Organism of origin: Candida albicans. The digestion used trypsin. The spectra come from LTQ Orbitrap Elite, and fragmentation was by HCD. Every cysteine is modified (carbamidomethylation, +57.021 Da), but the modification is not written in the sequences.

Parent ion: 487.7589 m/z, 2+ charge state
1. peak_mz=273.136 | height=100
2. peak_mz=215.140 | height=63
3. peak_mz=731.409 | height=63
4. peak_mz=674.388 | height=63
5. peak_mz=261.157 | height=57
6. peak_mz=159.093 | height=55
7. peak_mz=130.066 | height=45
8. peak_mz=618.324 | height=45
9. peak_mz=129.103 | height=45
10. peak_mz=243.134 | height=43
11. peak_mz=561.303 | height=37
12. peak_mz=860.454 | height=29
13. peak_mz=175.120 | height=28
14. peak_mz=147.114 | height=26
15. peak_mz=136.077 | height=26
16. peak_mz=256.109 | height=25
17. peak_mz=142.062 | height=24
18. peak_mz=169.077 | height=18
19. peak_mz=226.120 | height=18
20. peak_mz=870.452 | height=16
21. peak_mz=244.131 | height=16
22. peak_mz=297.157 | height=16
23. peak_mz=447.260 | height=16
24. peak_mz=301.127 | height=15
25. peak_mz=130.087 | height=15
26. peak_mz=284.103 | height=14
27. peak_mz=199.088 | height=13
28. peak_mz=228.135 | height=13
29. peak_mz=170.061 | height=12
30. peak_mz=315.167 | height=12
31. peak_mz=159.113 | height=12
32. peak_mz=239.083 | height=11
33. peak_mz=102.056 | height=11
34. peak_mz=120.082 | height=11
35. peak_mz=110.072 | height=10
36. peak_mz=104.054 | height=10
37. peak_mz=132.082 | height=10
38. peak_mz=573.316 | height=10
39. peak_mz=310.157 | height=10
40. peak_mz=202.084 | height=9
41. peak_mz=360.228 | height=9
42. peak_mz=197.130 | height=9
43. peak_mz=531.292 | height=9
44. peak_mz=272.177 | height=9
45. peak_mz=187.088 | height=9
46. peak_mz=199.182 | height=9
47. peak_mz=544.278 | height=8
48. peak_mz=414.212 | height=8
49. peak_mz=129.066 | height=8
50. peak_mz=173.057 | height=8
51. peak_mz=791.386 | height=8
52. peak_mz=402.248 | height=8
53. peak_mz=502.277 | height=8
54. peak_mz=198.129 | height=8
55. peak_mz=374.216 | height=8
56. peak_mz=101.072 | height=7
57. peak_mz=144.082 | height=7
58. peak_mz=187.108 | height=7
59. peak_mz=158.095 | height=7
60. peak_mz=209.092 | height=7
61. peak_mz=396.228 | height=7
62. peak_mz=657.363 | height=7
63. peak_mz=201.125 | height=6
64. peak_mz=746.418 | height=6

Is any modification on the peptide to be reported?
No, nothing to report.

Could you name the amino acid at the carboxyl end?
K, that is, lysine.

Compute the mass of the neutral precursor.
973.503 Da [(m/z − 1.00728) × 2].

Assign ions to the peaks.
ion	m/z
y1-H2O	129.103
y1-NH3	130.087
y1	147.114
imm(W)	159.093
y2-NH3	244.131
y2	261.157
a2	273.136
b2-NH3	284.103
int. LNS-H2O	297.157
int. LNS	315.167
y3	360.228
b3	414.212
y4	447.260
y5-NH3	544.278
y5	561.303
y6-NH3	657.363
y6	674.388

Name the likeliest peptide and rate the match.
NWLNSVNK
How sure: very high
Lower-ranked matches: -
Looks chimeric with: IEISELNR, charge 2, m/z 487.27; its peaks: y1 175.120, b2 243.134, y3 402.248, y4 531.292, y5 618.324, y6 731.409, y7 860.454